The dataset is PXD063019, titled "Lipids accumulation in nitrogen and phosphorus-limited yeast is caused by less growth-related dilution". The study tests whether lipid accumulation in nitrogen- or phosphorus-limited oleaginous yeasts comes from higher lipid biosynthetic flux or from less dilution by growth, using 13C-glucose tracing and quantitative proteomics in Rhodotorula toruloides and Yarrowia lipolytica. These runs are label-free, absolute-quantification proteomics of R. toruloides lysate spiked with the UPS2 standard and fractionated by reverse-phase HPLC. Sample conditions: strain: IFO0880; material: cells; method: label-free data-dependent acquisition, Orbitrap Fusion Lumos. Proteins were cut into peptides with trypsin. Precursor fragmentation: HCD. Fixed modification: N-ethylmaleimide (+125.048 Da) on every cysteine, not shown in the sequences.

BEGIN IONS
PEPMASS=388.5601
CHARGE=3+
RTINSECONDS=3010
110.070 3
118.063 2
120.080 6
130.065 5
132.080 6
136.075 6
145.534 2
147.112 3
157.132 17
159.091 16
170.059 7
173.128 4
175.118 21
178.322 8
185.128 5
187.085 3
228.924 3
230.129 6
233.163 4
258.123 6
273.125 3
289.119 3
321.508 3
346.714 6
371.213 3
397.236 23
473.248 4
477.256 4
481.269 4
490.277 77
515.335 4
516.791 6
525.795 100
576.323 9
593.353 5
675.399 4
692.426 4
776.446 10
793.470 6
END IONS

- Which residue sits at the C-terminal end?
  Arginine, R.

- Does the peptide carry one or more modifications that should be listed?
  No, none to report.

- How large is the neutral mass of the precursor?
  Evaluating 3 × (m/z − 1.00728) gives 1162.658 Da.

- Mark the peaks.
  175.118 y1+ +R | 593.353 y4+ +VYR | 692.426 y5+ +V | 346.714 y5++ | 793.470 y6+ +T | 397.236 y6++ | 490.277 y7++ +W | 525.795 y8++ +A | 185.128 b2+ +IA | 371.213 b3+ +W | 477.256 y3-NH3+ | 576.323 y4-NH3+ | 675.399 y5-NH3+ | 776.446 y6-NH3+ | 481.269 y7-H2O++ | 516.791 y8-H2O++ | 157.132 a2+ | 230.129 int(AW-CO) | 258.123 int(AW) | 136.075 imm(Y) | 159.091 imm(W)

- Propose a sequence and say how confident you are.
  * IAWTVVYRR - 0.99